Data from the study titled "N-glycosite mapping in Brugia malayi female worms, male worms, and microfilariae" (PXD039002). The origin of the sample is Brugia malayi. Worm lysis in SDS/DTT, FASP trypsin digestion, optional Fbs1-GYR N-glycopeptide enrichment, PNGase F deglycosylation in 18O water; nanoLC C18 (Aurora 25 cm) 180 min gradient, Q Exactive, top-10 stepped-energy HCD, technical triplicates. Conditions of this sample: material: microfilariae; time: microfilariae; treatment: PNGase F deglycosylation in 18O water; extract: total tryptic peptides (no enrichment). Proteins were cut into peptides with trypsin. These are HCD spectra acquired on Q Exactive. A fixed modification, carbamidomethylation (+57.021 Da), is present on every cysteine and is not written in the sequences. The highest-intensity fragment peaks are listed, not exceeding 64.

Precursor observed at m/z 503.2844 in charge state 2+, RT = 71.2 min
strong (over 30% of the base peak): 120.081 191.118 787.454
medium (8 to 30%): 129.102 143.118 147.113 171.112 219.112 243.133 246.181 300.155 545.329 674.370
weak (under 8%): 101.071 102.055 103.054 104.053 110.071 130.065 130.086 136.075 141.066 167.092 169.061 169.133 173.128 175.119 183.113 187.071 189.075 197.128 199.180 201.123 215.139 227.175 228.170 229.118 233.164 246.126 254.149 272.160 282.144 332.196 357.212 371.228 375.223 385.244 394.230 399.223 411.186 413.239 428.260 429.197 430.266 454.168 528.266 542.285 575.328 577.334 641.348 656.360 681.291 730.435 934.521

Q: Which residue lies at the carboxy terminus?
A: K (lysine).

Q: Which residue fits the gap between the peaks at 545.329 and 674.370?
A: The gap comes to 129.041. The residue that fits is glutamate (E), residue mass 129.043.

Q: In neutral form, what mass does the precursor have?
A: The expression (m/z − 1.00728) × 2 evaluates to 1004.554 Da.

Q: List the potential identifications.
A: AFLEGLEVK (0.99)

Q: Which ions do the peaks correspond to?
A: Imm-F (120.081), a2 (191.118), y7 (787.454), b2 (219.112), y6 (674.370), int LEG (300.155), int LE (243.133), y5 (545.329), y1 (147.113), y1-H2O (129.102), y2 (246.181), int GL-CO (143.118), int GL (171.112), int LE-CO (215.139), y1-NH3 (130.086), Imm-E (102.055), int EV-CO (201.123), y3-H2O (357.212), int EG (187.071), y6-H2O (656.360), int EGLE (429.197), int LEG-H2O (282.144), y7²⁺ (394.230), int EV (229.118), y3 (375.223), int EG-H2O (169.061), b3 (332.196), int GLEV (399.223), int LEGL (413.239), y2-H2O (228.170), y8 (934.521)

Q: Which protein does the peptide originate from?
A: Bm10721 (Bm10721, A0A1P6BHJ0), residues 72 to 80.

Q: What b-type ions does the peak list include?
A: b2 and b3.

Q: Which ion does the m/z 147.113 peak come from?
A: The ion at m/z 147.113 is y1, corresponding to the last residue (K), charge 1+.